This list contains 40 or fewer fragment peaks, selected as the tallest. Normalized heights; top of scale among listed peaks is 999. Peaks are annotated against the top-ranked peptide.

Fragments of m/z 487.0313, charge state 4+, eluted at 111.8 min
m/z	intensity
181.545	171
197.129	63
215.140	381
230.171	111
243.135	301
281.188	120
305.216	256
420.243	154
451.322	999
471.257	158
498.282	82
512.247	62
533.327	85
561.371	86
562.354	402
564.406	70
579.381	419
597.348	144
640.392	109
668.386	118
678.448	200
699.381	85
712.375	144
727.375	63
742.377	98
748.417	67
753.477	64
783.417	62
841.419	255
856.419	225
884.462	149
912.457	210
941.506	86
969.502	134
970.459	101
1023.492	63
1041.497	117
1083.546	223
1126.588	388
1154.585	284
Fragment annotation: 451.322 is y1 +K[TMTpro]; 579.381 is y2 +Q; 678.448 is y3 +V; 243.135 is b2 +LE; 742.377 is b6; 856.419 is b7 +N; 969.502 is b8 +L; 1083.546 is b9 +N; 1154.585 is b10 +A; 561.371 is y2-H2O; 562.354 is y2-NH3; 215.140 is a2; 941.506 is a8; 1126.588 is a10; 498.282 is int(RNLN); 305.216 is cleaved tag
Sequence: LEEDVRNLNAIVQK[TMTpro] (99%)
Modifications: a TMTpro tag on K14
Calculated monoisotopic mass: 1944.0965 Da
Mass error: -0.2 ppm
Intensity explained: 62%
Protein: Coronin-1A (Coro1a, O89053)
Residues: 433-446

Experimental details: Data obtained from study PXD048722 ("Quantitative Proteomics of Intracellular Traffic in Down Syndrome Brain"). This one is from Mus musculus. Recorded for this sample: strain: Ts65Dn x B6C3F1 offspring; material: cerebral cortex synaptic fraction; extract: Triton-insoluble synaptic fraction. The digesting enzyme was trypsin. These spectra were measured on Orbitrap Fusion.